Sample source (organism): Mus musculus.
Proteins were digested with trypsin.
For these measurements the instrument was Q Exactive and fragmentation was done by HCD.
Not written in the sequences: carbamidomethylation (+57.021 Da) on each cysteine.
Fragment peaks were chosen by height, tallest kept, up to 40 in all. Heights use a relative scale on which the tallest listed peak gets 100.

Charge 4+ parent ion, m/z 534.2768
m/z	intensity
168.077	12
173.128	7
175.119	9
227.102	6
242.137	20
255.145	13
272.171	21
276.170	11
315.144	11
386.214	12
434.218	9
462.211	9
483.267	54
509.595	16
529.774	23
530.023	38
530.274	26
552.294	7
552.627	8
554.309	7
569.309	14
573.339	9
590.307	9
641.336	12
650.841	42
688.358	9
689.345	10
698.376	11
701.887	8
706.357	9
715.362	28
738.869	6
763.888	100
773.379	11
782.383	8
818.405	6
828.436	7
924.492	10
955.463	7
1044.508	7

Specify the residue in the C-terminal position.
Arginine, R.

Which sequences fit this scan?
QGFFKPEYGRPSVSAPNPR (confidence 0.99)

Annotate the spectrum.
168.077 b2-H2O
175.119 y1
227.102 int. PE
242.137 y4++
255.145 y2-NH3
272.171 y2
276.170 int. FK
315.144 b3-H2O
386.214 y3
462.211 b4-H2O
483.267 y4
509.595 y14+++
529.774 p-H2O++++
530.023 p-NH3++++
530.274 p-NH3++++ isotope
552.294 y15+++
552.627 y15+++ isotope
554.309 y5
569.309 y11++
590.307 b5-H2O
641.336 y6
650.841 y12++
706.357 y13-H2O++
715.362 y13++
738.869 b13-NH3++
763.888 y14++
782.383 b14-NH3++
924.492 y9